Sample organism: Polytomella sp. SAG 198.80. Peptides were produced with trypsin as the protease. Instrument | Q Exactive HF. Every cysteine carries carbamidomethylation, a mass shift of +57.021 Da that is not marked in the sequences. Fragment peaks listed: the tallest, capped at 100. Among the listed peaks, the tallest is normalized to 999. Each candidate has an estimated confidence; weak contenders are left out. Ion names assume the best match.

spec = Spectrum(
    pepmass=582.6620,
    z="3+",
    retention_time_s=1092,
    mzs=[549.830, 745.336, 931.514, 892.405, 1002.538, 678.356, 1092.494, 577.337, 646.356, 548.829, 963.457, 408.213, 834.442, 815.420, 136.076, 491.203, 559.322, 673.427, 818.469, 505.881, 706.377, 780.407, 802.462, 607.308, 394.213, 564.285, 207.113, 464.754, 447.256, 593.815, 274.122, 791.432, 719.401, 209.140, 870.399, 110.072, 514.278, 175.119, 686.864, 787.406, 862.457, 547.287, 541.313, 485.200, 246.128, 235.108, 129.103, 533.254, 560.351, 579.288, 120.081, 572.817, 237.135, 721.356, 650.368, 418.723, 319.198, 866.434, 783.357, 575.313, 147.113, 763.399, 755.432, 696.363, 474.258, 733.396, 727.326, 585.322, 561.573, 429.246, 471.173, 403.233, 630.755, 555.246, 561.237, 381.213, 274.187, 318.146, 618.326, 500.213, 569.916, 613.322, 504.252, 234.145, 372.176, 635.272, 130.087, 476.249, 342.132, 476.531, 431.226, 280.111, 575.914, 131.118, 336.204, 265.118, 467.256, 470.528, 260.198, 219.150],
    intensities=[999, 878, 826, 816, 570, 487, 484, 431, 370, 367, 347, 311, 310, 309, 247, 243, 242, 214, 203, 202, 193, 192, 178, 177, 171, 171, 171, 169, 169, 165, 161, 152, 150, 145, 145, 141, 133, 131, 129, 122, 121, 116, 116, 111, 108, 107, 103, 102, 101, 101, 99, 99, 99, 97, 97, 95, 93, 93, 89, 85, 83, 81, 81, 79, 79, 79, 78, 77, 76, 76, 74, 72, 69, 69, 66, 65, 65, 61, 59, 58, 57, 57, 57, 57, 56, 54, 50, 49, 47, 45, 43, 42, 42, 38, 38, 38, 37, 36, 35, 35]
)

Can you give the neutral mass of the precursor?
With 1.00728 as the proton mass, (m/z − 1.00728) × 3 = 1744.964 Da.

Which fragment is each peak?
  110.072 Imm-H
  129.103 y1-H2O
  130.087 y1-NH3
  136.076 Imm-Y
  147.113 y1
  209.140 a2
  237.135 b2
  260.198 y2
  318.146 internal-PGY
  336.204 b3
  408.213 b8^2+
  464.754 b9^2+
  577.337 y5
  585.322 b12^2+
  650.368 a7
  678.356 b7
  719.401 y7
  755.432 y15^2+
  791.432 b16-H2O^2+
  815.420 b8
  818.469 y8

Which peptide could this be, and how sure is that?
- HVVVEGGHLVAAPGYIK, secure, 99%